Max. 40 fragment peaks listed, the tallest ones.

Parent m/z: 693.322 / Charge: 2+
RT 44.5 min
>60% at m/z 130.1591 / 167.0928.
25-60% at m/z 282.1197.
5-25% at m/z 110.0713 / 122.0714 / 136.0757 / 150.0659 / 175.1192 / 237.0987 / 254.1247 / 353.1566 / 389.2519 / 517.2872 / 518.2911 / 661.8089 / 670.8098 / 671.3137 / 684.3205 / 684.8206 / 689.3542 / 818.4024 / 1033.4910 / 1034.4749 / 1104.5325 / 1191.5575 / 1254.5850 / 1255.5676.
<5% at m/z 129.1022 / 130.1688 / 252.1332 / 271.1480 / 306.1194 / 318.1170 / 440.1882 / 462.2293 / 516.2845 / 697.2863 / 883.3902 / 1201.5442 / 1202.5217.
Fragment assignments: 110.07 (immonium H); 167.09 (a(1)); 175.12 (y(1)); 254.12 (a(2)); 282.12 (b(2)); 353.16 (b(3)); 389.25 (y(3)); 440.19 (b(4)); 684.32 (parent-H2O++); 684.82 (parent-H2O++ M+1); 689.35 (y(6)); 697.29 (b(6)); 818.40 (y(7)); 1033.49 (y(9)); 1104.53 (y(10)); 1191.56 (y(11))
Peptide candidates: {"H(+57.02)SASQEGQDTIR": 0.50, "(+57.02)-HSASQEGQDTIR": 0.40}
Species: Homo sapiens
Observed mass: 1384.629 Da

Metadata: Sample: Homo sapiens. Recorded for this sample: material: skin stratum corneum (tape strip); clinical group: normal skin. The digestion used trypsin. The instrument in this experiment was Q Exactive; ions were fragmented by HCD.